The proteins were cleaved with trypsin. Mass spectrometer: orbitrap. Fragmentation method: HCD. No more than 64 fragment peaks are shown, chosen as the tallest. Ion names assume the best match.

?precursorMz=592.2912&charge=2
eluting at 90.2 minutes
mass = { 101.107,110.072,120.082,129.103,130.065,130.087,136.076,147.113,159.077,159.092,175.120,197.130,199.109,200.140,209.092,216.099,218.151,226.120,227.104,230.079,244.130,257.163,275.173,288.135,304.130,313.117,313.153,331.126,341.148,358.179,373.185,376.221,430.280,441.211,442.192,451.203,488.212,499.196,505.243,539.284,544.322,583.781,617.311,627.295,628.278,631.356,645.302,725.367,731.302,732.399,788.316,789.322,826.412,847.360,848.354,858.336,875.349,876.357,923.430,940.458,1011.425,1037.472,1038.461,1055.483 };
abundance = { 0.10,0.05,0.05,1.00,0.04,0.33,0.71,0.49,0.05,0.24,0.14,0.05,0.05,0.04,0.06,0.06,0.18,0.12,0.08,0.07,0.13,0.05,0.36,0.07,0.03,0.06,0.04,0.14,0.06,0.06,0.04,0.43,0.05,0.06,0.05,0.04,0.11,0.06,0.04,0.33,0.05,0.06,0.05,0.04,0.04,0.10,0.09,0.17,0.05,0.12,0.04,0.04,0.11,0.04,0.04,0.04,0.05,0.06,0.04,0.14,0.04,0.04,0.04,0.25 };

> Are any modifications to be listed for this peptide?
Modifications to report: none.

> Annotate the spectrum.
147.113 y1; 218.151 y2; 275.173 y3; 376.221 y4; 539.284 y5; 725.367 y6; 826.412 y7; 940.458 y8; 1055.483 y9; 244.130 b2; 645.302 b5; 1037.472 b9; 129.103 y1-H2O; 130.087 y1-NH3; 200.140 y2-H2O; 257.163 y3-H2O; 923.430 y8-NH3; 1038.461 y9-NH3; 226.120 b2-H2O; 227.104 b2-NH3; 341.148 b3-NH3; 441.211 b4-H2O; 442.192 b4-NH3; 627.295 b5-H2O; 628.278 b5-NH3; 101.107 a1; 617.311 a5; 583.781 precursor-NH3²⁺; 159.077 internal TG; 216.099 internal NT; 230.079 internal DN; 288.135 internal TW; 313.117 internal DNT-H2O; 331.126 internal DNT; 136.076 Y immonium; 159.092 W immonium

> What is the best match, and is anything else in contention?
KDNTWYTGAK, 99%

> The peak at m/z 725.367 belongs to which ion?
m/z 725.367 = y6; the last 6 residues (WYTGAK), charge 1+.

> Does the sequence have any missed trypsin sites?
missed=1; after K1.

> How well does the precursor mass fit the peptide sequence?
Theoretical m/z 592.2907; mass error +0.8 ppm.

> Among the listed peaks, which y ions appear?
y1, y2, y3, y4, y5, y6, y7, y8 and y9.